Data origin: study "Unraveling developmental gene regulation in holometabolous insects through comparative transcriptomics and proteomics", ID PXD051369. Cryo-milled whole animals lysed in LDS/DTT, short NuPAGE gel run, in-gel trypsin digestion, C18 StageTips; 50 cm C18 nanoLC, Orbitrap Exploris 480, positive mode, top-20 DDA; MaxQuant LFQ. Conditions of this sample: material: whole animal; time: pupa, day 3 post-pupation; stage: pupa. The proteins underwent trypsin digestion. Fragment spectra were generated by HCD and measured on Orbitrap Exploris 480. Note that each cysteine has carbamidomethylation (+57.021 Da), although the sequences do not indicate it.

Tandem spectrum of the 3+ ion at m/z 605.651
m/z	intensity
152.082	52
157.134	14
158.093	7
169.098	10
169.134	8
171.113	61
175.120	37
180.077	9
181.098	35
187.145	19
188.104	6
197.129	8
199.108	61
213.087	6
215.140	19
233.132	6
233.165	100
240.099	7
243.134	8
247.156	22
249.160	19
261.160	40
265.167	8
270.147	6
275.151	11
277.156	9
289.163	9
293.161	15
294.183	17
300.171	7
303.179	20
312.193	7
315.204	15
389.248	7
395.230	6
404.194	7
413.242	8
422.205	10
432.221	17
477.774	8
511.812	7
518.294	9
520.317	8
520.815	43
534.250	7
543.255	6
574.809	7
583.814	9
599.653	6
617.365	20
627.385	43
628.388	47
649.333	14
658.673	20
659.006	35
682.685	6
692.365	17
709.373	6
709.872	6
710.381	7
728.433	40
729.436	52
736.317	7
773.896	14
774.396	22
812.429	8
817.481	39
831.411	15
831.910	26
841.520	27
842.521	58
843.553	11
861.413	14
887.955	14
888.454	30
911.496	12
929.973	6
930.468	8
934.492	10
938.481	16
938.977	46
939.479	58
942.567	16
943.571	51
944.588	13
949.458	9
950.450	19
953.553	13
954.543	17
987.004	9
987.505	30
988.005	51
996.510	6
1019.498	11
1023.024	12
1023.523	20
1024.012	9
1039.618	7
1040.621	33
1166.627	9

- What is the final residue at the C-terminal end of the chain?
  R = arginine.

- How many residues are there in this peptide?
  It contains 15 residues.

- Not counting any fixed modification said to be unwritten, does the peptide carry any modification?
  Yes, the peptide carries acetylation on the N-terminus.

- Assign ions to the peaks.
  {"y1 +R": 175.120, "y3 +TL": 389.248, "y4 +E": 518.294, "y5 +V": 617.365, "y7 +SI": 817.481, "y8 +H": 954.543, "y8++": 477.774, "y10 +PD": 1166.627, "y10++": 583.814, "b1 +(ac)-H": 180.077, "b2 +L": 293.161, "b3 +E": 422.205, "b5 +IN": 649.333, "b7 +PD": 861.413, "b9++ +HS": 543.255, "y1-NH3": 158.093, "y10-H2O++": 574.809, "b2-H2O": 275.151, "b3-H2O": 404.194, "b9-H2O++": 534.250, "a1": 152.082, "a2": 265.167, "prec-H2O+++": 599.653}

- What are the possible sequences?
  (ac)-HLEINPDHSIVETLR, fairly high

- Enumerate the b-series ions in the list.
  b1, b2, b3, b5, b7 and b9.

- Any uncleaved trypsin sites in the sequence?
  The peptide contains none.